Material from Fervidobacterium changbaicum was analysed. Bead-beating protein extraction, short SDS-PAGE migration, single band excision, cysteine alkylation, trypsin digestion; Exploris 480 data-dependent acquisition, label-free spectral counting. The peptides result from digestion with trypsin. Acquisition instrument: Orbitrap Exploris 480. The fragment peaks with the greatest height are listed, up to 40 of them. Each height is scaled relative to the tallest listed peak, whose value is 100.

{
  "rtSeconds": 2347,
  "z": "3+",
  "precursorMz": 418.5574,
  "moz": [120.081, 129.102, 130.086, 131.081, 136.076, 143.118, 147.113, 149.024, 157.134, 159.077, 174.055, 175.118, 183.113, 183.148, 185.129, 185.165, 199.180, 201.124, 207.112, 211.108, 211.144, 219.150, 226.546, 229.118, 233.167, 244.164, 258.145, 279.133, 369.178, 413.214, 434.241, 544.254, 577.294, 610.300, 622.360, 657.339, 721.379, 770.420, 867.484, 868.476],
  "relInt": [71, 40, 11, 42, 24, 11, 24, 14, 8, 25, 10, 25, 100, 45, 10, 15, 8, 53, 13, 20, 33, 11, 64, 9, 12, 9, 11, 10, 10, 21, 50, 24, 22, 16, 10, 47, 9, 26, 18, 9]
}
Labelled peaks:
147.11	y1
413.21	y3
207.11	y3++
544.25	y4
657.34	y5
770.42	y6
867.48	y7
434.24	y7++
229.12	b2
129.10	y1-H2O
130.09	y1-NH3
211.11	b2-H2O
369.18	b4-H2O
201.12	a2
258.15	a3
First choice: EVGTPLIMHEK (high)
Mods: none; Calculated mass: 1252.6486 Da; Error: +1.4 ppm; Explained intensity: 38%; Backbone bonds with an ion: 7 of 10; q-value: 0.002; Protein's organism: Fervidobacterium changbaicum; Observed mass: 1252.650 Da; Stretches of unproven order: E1-V2, G3-T4, H9-E10